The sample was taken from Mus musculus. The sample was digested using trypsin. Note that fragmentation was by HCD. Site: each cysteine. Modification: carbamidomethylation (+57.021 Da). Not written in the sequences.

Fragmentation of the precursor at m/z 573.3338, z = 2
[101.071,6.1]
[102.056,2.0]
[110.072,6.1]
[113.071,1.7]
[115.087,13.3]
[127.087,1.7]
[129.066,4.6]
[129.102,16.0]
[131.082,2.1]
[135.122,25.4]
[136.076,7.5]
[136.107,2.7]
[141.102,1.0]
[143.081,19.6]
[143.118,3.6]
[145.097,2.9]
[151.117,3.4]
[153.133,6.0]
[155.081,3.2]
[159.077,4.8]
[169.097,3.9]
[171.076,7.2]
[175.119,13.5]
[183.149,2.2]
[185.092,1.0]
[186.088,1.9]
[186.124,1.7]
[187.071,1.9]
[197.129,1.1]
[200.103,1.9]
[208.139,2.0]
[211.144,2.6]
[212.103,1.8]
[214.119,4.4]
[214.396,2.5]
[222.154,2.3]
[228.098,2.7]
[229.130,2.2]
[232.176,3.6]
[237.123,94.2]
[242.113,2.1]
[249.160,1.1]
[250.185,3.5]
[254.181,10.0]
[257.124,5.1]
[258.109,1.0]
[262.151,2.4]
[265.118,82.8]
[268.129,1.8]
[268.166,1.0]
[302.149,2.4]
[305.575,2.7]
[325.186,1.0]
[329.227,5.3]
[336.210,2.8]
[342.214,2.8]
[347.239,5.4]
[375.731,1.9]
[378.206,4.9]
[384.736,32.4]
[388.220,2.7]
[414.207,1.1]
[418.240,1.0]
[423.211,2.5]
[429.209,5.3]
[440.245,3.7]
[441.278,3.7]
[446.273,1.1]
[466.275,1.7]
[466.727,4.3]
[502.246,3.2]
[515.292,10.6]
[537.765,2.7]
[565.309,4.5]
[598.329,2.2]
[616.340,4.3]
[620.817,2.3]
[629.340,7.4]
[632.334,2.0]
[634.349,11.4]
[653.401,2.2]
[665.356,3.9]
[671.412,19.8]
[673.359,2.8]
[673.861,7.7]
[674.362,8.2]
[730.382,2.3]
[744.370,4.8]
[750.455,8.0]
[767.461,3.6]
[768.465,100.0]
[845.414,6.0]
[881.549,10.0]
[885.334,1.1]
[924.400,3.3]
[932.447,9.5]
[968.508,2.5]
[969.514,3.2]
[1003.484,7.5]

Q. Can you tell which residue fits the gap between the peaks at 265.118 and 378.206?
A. Gap of 113.088 observed, consistent with residue mass 113.084 for leucine or isoleucine (L/I).

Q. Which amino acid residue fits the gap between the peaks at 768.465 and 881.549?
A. gap=113.084; residue=leucine or isoleucine (L/I); residue mass=113.084

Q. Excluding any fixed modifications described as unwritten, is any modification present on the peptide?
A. Yes, it bears a heavy SILAC label on K6 and a heavy SILAC label on K10.

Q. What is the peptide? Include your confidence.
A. TYIPPK[Label:13C(6)]GETK[Label:13C(6)] (prob. 0.99)

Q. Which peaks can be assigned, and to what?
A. 153.133 is y1 +K[Label:13C(6)] | 254.181 is y2 +T | 440.245 is y4 +GE | 671.412 is y6 +PK[Label:13C(6)] | 336.210 is y6²⁺ | 768.465 is y7 +P | 384.736 is y7²⁺ | 881.549 is y8 +I | 441.278 is y8²⁺ | 265.118 is b2 +TY | 378.206 is b3 +I | 135.122 is y1-H2O | 136.107 is y1-NH3 | 653.401 is y6-H2O | 750.455 is y7-H2O | 375.731 is y7-H2O²⁺ | 237.123 is a2 | 159.077 is internal-GE-CO | 183.149 is internal-IP-CO | 187.071 is internal-GE | 211.144 is internal-IP | 232.176 is internal-PK[Label:13C(6)] | 329.227 is internal-PPK[Label:13C(6)] | 418.240 is internal-PK[Label:13C(6)]GE | 515.292 is internal-PPK[Label:13C(6)]GE | 616.340 is internal-PPK[Label:13C(6)]GET | 102.056 is immonium E | 136.076 is immonium Y

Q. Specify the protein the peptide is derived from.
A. High mobility group protein B1 (Hmgb1, P63158), residues 77 to 86.